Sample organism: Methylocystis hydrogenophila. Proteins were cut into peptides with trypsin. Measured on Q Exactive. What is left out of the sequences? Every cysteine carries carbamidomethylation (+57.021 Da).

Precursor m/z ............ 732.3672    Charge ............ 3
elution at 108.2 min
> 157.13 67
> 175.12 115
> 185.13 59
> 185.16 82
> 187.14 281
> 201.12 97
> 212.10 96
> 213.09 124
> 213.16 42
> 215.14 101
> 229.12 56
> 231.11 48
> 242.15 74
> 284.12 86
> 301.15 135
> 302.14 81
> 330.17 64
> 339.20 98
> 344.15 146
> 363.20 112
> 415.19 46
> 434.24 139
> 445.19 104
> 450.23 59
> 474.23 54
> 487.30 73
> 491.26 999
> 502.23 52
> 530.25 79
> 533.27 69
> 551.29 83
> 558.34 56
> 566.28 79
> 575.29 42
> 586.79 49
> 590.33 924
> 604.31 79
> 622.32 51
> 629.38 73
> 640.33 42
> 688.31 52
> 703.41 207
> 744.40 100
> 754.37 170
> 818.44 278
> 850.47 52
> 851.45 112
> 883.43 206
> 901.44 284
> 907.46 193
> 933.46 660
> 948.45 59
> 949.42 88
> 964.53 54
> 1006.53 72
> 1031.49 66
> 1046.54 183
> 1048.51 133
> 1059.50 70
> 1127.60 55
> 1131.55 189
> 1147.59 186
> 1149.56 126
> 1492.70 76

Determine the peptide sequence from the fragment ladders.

A neutral mass of 2194.080 Da follows from the precursor at m/z 732.3672 with charge 3+.

y series, read from the C-terminus, starting from water plus a proton (19.018):
y1 175.12: +156.10 = R
y3 363.20: +188.08 = possibly G + M, or S + T (order not shown)
y4 434.24: +71.04 = A
y5 491.26: +57.02 = G
y6 590.33: +99.07 = V
y7 703.41: +113.08 = L/I
y8 818.44: +115.03 = D
y9 933.46: +115.02 = D
y10 1046.54: +113.08 = L/I
y11 1147.59: +101.05 = T
Last y ion to MH+: 1047.50 = an unassigned stretch

Reading the b ions from the N-terminus, with a proton (1.007) as the start:
b? 640.33: +639.32 = an unassigned stretch
b? 754.37: +114.04 = N
b? 901.44: +147.07 = F
b? 1048.51: +147.07 = F
b? 1149.56: +101.05 = T
b? 1492.70: +343.14 = an unassigned stretch

What the steps support is <gap 639.32>NFFTLDDLVGA<gap 188.08>R; they leave the rest open. Mass does not tell L from I, so L stands for either.

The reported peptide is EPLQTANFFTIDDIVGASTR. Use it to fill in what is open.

Gap 639.32 -> EPLQTA (639.323)
Gap 188.08 -> ST (188.080)
Peptide mass: 2194.091 Da (calculated).

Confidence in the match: 99%
Assigned peaks:
175.12 → y1
185.16 → IV-CO internal
187.14 → TI-CO internal
201.12 → ID-CO internal
213.16 → IV internal
215.14 → TI internal
229.12 → ID internal
242.15 → LQ internal
301.15 → QTA internal
330.17 → TID internal
339.20 → PLQ internal
344.15 → IDD internal
363.20 → y3
415.19 → QTAN internal
434.24 → y4
445.19 → TIDD internal
450.23 → b4-H2O
474.23 → y5-NH3
491.26 → y5
551.29 → b5-H2O
590.33 → y6
622.32 → b6-H2O
640.33 → b6
703.41 → y7
754.37 → b7
818.44 → y8
883.43 → b8-H2O
901.44 → b8
933.46 → y9
1031.49 → b9-NH3
1046.54 → y10
1048.51 → b9
1131.55 → b10-H2O
1147.59 → y11
1149.56 → b10
1492.70 → b13